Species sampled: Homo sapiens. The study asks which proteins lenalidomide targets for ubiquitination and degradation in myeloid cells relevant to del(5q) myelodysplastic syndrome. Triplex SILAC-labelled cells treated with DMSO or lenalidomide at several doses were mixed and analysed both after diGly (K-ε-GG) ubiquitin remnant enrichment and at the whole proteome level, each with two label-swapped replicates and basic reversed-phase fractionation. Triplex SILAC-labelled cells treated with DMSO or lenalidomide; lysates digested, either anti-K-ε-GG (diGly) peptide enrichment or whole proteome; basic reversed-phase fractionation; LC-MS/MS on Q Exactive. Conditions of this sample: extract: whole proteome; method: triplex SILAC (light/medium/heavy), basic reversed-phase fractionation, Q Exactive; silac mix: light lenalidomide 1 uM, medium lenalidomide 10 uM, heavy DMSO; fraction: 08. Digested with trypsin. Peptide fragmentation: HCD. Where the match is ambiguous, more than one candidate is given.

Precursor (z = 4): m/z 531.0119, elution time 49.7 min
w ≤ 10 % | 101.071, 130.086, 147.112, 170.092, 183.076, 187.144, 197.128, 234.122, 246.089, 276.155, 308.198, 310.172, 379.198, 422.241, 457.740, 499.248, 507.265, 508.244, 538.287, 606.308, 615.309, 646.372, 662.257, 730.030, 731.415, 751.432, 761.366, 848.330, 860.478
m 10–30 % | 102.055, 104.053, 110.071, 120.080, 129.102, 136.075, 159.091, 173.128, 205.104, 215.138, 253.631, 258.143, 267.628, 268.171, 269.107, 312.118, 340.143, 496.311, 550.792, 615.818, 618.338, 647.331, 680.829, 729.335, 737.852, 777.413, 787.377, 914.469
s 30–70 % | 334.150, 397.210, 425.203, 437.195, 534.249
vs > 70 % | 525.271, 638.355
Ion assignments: Imm-E (102.055), Imm-M (104.053), Imm-H (110.071), y1-H2O (129.102), y1-NH3 (130.086), y1 (147.112), y2-H2O (258.143), b5²⁺ (267.628), b2 (269.107), y2 (276.155), PPI internal (308.198), b3 (340.143), PPIN internal (422.241), b4 (437.195), y7²⁺ (457.740), b5 (534.249), y9²⁺ (550.792), y10-H2O²⁺ (606.308), y10²⁺ (615.309), y5 (646.372), b6 (647.331), y11²⁺ (680.829), b13-H2O²⁺ (729.335), y12²⁺ (737.852), b7 (761.366), y6 (777.413), y7 (914.469)
Top hit: MHAPPINMESVHMKIEEK
How sure: confident, 99%
Mods: none | Theoretical neutral mass: 2120.0217 Da | Share of listed intensity explained: 36% | Backbone bonds with an ion: 13 of 17 | Order taken from the database: M1-H2, S10-V11, K14-E16